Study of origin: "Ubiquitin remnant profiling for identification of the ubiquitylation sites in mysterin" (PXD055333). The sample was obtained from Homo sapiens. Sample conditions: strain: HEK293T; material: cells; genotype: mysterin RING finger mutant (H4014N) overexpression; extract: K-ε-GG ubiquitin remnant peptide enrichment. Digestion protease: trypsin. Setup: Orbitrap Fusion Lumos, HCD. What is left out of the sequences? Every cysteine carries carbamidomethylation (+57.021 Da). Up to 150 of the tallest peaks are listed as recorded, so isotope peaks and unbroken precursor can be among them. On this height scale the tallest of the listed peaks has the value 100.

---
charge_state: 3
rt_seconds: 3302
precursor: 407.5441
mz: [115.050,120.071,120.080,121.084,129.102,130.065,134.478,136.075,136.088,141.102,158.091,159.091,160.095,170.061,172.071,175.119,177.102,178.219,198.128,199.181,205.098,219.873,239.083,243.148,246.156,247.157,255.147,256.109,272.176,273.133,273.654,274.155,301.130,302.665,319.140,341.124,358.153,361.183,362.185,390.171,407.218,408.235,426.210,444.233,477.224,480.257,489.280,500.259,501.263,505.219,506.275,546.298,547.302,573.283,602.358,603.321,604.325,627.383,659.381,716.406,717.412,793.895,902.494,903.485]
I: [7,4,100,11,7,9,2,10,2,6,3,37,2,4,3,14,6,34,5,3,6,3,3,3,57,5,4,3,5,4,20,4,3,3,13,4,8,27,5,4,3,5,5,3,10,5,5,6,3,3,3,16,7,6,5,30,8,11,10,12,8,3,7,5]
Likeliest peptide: FGNWLK[+114.0429]DAR (confidence 99%)
Modifications: a diglycine remnant of ubiquitin on K6
Chemical formula: C55H81N17O15
Intensity explained: 60%
Cleavages seen: 7 of 8
From protein: Isoleucine--tRNA ligase, cytoplasmic (IARS1, P41252)
Observed mass: 1219.610 Da
Order taken from the database: F1-G2
Assigned peaks: 120.080 is F immonium, 121.084 is F immonium isotope, 158.091 is y1-NH3, 159.091 is W immonium, 160.095 is W immonium isotope, 172.071 is internal GN, 175.119 is y1, 177.102 is a2, 205.098 is b2, 246.156 is y2, 247.157 is y2 isotope, 301.130 is b3-H2O, 319.140 is b3, 358.153 is internal GNW, 361.183 is y3, 362.185 is y3 isotope, 477.224 is a4, 500.259 is y7-NH3^2, 505.219 is b4, 603.321 is y4, 604.325 is y4 isotope, 716.406 is y5, 717.412 is y5 isotope